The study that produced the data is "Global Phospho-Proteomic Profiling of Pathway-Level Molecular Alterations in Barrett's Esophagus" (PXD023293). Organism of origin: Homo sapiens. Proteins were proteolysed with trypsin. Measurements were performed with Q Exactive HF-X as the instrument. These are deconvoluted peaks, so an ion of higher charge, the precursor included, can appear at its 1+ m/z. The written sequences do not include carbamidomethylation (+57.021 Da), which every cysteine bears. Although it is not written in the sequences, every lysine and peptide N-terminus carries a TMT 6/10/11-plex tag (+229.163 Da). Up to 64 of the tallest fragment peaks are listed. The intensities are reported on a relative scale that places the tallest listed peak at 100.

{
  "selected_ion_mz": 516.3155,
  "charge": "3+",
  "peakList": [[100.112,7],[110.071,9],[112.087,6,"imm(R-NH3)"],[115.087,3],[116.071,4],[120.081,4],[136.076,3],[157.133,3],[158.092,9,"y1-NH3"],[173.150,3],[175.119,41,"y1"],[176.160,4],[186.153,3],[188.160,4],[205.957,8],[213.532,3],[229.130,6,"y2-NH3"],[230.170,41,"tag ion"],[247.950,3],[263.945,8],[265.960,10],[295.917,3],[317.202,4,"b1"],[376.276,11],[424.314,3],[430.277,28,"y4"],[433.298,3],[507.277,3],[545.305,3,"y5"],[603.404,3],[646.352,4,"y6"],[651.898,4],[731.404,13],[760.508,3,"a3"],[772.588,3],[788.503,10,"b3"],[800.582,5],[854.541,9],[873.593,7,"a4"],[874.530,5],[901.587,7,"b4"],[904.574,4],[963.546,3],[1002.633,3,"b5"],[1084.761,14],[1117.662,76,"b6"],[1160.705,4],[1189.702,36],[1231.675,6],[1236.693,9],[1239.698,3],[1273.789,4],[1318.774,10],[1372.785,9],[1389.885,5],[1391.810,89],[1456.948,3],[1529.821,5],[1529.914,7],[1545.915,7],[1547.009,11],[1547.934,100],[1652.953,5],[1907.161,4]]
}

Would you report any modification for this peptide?
No, none.

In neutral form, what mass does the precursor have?
1545.925 Da. Working: subtract the proton mass 1.00728 from the m/z, then multiply by 3.

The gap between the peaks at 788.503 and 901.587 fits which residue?
The spacing of 113.084 matches leucine or isoleucine (L/I), whose residue mass is 113.084.

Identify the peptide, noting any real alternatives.
1. SKNLTDAIAR (firm, 99%)

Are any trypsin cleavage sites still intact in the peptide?
missed=1; after K2.

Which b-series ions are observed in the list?
b1, b3, b4, b5 and b6.

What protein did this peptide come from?
Enhancer of mRNA-decapping protein 4 (EDC4, Q6P2E9), residues 1091 to 1100.